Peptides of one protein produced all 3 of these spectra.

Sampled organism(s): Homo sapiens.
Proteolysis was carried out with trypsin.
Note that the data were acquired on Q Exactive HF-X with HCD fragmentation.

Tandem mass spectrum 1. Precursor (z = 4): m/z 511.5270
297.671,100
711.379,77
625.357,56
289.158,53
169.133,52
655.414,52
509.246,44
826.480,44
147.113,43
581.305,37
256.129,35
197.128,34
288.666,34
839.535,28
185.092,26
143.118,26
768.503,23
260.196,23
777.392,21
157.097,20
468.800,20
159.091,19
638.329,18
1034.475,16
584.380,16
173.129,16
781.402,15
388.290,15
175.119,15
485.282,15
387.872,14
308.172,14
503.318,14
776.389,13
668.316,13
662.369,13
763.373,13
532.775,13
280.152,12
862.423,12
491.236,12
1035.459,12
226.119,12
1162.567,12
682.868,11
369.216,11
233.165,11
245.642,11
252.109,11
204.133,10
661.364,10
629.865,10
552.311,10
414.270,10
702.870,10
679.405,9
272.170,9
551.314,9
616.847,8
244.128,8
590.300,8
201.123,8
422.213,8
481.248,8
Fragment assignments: 147.11 is y1; 260.20 is y2; 388.29 is y3; 503.32 is y4; 625.36 is y9++; 682.87 is y10++; 711.38 is y11++; 308.17 is b3; 422.21 is b4; 509.25 is b5; 616.85 is y9-NH3++; 702.87 is y11-NH3++; 491.24 is b5-H2O; 143.12 is a2; 481.25 is a5; 159.09 is W immonium
Sequence: GIHNSIGDYRWQLDKIK
How sure: 90%

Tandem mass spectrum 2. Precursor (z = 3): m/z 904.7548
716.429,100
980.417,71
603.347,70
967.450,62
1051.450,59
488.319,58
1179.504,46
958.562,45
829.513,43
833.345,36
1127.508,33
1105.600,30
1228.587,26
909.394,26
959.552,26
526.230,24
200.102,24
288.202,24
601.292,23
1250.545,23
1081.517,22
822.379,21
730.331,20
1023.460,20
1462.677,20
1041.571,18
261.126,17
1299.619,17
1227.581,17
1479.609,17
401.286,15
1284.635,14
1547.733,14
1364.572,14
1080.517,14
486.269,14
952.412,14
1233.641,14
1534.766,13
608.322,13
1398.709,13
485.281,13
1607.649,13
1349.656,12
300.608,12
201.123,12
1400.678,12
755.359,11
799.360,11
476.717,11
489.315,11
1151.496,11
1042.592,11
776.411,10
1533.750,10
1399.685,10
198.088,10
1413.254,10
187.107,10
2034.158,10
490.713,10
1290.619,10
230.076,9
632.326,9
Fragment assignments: 288.20 is y2; 401.29 is y3; 488.32 is y4; 603.35 is y5; 716.43 is y6; 829.51 is y7; 958.56 is y8; 1105.60 is y9; 1233.64 is y10; 1533.75 is y13; 486.27 is b4; 601.29 is b5; 730.33 is b6; 833.35 is b7; 980.42 is b8; 490.71 is b8++; 1051.45 is b9; 526.23 is b9++; 1179.50 is b10; 1250.55 is b11; 1364.57 is b12; 1479.61 is b13; 1607.65 is b14; 608.32 is y10-H2O++; 952.41 is a8; 1023.46 is a9; 200.10 is int. AQ; 201.12 is int. SL; 230.08 is int. ND; 1534.77 is y13 isotope
Sequence: SRELDECFAQANDQM(ox)EILDSLIR
How sure: 99%

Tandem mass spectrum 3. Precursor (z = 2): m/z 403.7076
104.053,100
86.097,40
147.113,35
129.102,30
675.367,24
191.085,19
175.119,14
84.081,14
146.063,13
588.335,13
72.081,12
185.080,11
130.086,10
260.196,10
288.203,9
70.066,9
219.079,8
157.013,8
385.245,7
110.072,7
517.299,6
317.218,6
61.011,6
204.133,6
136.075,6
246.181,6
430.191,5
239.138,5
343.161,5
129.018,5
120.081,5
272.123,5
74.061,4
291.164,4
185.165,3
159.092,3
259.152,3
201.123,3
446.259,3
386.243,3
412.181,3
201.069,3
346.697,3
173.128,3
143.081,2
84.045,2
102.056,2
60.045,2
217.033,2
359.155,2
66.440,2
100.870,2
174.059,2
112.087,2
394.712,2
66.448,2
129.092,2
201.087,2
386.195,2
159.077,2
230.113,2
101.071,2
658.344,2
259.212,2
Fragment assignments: 147.11 is y1; 246.18 is y2; 317.22 is y3; 446.26 is y4; 517.30 is y5; 259.15 is y5++; 588.34 is y6; 675.37 is y7; 219.08 is b2; 129.10 is y1-H2O; 130.09 is y1-NH3; 658.34 is y7-NH3; 201.07 is b2-H2O; 191.09 is a2; 143.08 is int. AA; 159.08 is int. SA; 201.09 is int. AE; 230.11 is int. SAA; 272.12 is int. AAE; 343.16 is int. AAEA; 359.16 is int. SAAE; 60.05 is S immonium; 72.08 is V immonium; 84.05 is E-H2O immonium; 84.08 is K-NH3 immonium; 102.06 is E immonium; 104.05 is M immonium
Sequence: MSAAEAVK
How sure: 99%

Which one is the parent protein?
Desmoplakin (DSP, P15924).